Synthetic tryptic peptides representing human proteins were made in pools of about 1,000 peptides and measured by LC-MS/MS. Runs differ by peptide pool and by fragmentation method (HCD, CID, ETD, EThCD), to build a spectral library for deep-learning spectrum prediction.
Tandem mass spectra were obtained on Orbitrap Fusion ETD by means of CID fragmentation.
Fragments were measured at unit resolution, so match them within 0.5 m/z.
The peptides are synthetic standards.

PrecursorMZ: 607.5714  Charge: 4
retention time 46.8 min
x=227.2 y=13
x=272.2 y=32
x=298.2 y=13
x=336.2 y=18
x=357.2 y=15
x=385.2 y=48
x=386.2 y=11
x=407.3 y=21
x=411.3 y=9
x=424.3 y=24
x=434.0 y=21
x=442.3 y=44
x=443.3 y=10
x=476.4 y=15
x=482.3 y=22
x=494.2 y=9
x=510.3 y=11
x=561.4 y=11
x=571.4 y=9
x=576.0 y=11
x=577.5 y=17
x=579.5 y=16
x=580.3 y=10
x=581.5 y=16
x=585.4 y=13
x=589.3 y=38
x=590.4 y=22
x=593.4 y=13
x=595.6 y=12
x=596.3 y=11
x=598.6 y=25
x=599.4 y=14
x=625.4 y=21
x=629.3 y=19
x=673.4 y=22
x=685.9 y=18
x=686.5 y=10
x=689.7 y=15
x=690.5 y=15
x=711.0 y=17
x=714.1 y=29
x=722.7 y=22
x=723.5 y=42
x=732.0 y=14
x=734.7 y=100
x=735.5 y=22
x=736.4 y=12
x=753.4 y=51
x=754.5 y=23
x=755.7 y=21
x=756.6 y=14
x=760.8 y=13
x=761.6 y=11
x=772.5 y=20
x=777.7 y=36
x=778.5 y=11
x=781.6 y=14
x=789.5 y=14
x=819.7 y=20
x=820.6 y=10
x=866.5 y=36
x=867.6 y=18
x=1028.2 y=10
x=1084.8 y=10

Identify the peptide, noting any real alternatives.
PEAIAFC(cam)KDEITSVLQDHLIK
Conf.: 99%

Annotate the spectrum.
b(2) 227.2
b(3) 298.2
y(10)³⁺ 385.2
b(4) 411.3
y(7)²⁺ 434.0
b(5) 482.3
y(4) 510.3
y(10)²⁺ 577.5
b(10)²⁺ 581.5
y(5) 625.4
b(6) 629.3
b(19)³⁺ or b(13)-NH3²⁺ 723.5
b(13)²⁺ 732.0
y(19)³⁺ 734.7
y(6) 753.4
y(6) 13C 754.5
b(14)-H2O²⁺ 772.5
y(20)³⁺ 777.7
b(14)²⁺ 781.6
y(7) 866.5
y(7) 13C 867.6
b(18)²⁺ 1028.2
b(19)²⁺ 1084.8

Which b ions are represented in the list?
b2, b3, b4, b5, b6, b10, b13, b14, b18 and b19.

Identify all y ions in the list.
y4, y5, y6, y7, y10, y19 and y20.

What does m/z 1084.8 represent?
The peak at m/z 1084.8 is b(19)²⁺: the first 19 residues (PEAIAFCKDEITSVLQDHL), charge 2+.